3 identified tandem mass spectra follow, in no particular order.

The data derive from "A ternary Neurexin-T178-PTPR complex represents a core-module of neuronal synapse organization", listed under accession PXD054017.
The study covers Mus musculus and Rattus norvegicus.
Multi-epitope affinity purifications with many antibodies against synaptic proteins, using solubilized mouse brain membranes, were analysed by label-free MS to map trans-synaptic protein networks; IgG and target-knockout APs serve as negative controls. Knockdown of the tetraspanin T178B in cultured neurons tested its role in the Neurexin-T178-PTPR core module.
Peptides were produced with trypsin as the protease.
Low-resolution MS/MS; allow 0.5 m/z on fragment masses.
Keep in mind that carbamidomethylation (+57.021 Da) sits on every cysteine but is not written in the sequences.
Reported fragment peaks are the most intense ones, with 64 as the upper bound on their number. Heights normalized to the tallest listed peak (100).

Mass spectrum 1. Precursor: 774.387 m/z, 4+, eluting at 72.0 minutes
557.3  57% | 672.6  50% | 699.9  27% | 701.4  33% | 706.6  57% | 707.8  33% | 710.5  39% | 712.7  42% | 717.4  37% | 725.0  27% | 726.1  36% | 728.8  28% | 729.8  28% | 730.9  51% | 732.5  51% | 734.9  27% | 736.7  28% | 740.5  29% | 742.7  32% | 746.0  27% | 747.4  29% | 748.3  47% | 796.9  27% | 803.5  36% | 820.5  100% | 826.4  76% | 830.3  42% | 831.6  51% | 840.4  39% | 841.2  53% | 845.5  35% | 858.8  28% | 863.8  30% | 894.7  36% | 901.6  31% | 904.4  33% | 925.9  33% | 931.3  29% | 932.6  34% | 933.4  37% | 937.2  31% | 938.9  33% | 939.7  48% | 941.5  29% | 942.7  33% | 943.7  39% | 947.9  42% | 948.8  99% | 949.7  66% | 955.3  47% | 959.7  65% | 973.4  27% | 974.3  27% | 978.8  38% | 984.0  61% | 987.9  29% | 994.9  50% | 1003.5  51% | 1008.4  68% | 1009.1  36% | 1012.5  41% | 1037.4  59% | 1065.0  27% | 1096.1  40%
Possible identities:
#1 TMQNLEIELQSQLSMKASLENSLEETK | 0.99
Calculated mass: 3093.5210 Da; Protein match: Keratin, type I cytoskeletal 14 (KRT14, P02533); Order taken from the database: T1-E6, I7-E8, Q10-S14, M15-E20, S22-K27
Peak assignments:
706.6  y6
820.5  y7 +N
740.5  y13²⁺
1012.5  y18²⁺
717.4  b6
959.7  b8 +IE
941.5  b8-H2O
1065.0  b19-H2O²⁺
707.8  y6 M+1

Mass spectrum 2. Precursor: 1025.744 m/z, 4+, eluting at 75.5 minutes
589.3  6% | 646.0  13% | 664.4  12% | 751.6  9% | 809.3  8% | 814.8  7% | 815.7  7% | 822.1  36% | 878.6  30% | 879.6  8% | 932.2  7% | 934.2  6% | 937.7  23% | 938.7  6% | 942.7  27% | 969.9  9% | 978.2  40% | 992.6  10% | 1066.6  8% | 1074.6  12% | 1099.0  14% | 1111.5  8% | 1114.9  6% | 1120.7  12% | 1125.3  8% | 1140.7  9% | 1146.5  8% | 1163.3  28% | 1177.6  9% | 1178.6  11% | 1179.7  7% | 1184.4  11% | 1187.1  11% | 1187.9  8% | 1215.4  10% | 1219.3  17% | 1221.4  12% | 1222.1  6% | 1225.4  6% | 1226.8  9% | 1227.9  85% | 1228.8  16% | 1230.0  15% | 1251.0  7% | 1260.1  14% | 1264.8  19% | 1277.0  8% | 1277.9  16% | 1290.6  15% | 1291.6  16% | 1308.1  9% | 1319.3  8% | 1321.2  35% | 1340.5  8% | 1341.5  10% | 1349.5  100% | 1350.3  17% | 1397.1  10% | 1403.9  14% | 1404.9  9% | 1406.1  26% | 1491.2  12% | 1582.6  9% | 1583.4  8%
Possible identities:
#1 YCVQLSQIQGLIGSVEEQLAQLRCEMEQQNQEYK | 0.99
Calculated mass: 4098.9449 Da; Order taken from the database: Y1-V3, Q7-I8, G13-V15, Q18-L19, C24-M26, Q28-K34
Peak assignments:
1066.6  y8
822.1  y12²⁺
878.6  y13²⁺ +L
942.7  y14²⁺ +Q
978.2  y15²⁺ +A
1099.0  y17²⁺ +QL
1163.3  y18²⁺ +E
1227.9  y19²⁺ +E
1349.5  y22²⁺ +GSV
1406.1  y23²⁺ +I
1491.2  y25²⁺ +GL
1146.5  y29³⁺
1184.4  y30³⁺ +L
1226.8  y31³⁺ +Q
664.4  b5
751.6  b6 +S
992.6  b8 +QI
1120.7  b9 +Q
1177.6  b10 +G
1290.6  b11 +L
1403.9  b12 +I
1230.0  b22²⁺
1308.1  b23²⁺ +R
1582.6  b27²⁺
937.7  y7 or y23³⁺
1404.9  b12 M+1

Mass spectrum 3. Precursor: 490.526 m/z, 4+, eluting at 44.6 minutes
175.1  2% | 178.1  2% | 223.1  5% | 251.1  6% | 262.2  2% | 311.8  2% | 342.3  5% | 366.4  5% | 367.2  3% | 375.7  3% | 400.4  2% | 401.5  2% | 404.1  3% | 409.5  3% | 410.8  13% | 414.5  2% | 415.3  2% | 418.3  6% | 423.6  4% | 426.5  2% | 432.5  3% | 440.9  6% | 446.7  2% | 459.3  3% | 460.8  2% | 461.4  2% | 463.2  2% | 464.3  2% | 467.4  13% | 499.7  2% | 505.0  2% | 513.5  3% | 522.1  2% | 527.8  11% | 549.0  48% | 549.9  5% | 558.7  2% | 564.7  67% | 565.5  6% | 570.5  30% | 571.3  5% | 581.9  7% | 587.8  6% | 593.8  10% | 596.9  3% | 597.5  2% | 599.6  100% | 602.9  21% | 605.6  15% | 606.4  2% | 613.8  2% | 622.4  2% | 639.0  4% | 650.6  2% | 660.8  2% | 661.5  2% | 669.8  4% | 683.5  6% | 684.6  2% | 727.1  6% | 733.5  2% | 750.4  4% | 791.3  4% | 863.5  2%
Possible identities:
#1 YSQKDQLYLHIGLKPR | 0.99
Calculated mass: 1958.0738 Da; Order taken from the database: I11-R16
Peak assignments:
683.5  y6
410.8  y7²⁺ +H
467.4  y8²⁺ +L
549.0  y9²⁺ +Y
605.6  y10²⁺ +L
727.1  y12²⁺ +DQ
527.8  y13³⁺ +K
599.6  y15³⁺ +SQ
251.1  b2 +YS
622.4  b5 +QKD
750.4  b6 +Q
863.5  b7 +L
639.0  b10²⁺ +YLH
223.1  a2
564.7  y14-H2O³⁺ or y14-NH3³⁺
570.5  y5 or b9²⁺
593.8  y15-H2O³⁺ or y15-NH3³⁺
684.6  y6 M+1